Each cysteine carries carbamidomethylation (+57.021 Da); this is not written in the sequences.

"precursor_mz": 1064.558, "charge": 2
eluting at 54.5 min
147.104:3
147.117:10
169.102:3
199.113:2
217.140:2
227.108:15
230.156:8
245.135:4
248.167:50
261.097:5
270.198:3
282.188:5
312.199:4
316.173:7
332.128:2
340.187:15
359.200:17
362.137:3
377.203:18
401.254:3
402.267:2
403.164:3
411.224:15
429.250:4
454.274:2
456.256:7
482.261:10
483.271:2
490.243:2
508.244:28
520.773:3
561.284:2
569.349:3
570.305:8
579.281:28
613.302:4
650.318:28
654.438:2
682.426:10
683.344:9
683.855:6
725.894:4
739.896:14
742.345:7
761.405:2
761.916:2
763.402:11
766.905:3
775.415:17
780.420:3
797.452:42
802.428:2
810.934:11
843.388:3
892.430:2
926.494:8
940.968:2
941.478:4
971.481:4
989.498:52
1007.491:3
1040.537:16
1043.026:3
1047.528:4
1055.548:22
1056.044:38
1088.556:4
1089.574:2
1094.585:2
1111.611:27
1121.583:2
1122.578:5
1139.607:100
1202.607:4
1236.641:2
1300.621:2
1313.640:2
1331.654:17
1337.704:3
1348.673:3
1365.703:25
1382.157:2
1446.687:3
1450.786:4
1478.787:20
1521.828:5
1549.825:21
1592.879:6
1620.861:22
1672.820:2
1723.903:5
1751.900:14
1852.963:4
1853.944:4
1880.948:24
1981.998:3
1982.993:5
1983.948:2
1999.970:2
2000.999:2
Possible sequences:
1) RLGELIDENVPEIAAMETK - 0.99
Mods: none | Molecular formula: C91H154N24O32S | Calculated mass: 2127.0882 Da | Bonds covered: 13 of 18 | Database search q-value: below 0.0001 | Source protein: 5-carboxymethyl-2-hydroxymuconate semialdehyde dehydrogenase (hpaE, A0A6L9JJ76) | Residues: 69-87 | Organism: Photorhabdus laumondii | Neutral mass: 2127.101 Da | Order taken from the database: R1-E4, P11-E12
Annotated peaks: 332.128: internal AME, 340.187: internal PEI, 362.137: internal MET, 377.203: y3, 403.164: internal AAME, 411.224: internal PEIA, 456.256: b4, 482.261: internal PEIAA, 483.271: internal PEIAA 13C, 508.244: y4, 520.773: b9++, 570.305: b10++, 579.281: y5, 613.302: internal PEIAAM, 650.318: y6, 654.438: a6, 682.426: b6, 739.896: b13++, 763.402: y7, 766.905: b14-NH3++, 775.415: b14++, 780.420: b7-NH3, 797.452: b7, 802.428: b15-NH3++, 810.934: b15++, 926.494: b8, 940.968: b17++, 941.478: b17++ 13C, 971.481: y9-H2O, 989.498: y9, 1040.537: b9, 1055.548: precursor-H2O++, 1056.044: precursor-NH3++, 1088.556: y10, 1089.574: y10 13C, 1111.611: a10, 1122.578: b10-NH3, 1139.607: b10, 1202.607: y11, 1313.640: y12-H2O, 1331.654: y12, 1337.704: a12, 1348.673: b12-NH3, 1365.703: b12, 1446.687: y13, 1450.786: a13, 1478.787: b13, 1521.828: a14, 1549.825: b14, 1592.879: a15, 1620.861: b15, 1723.903: a16, 1751.900: b16, 1852.963: a17, 1853.944: a17 13C, 1880.948: b17, 1981.998: b18, 1982.993: b18 13C

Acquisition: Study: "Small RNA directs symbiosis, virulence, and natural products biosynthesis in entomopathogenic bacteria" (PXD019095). Organism(s): Photorhabdus laumondii. The enzyme used for digestion was trypsin. Spectrometer: Q Exactive.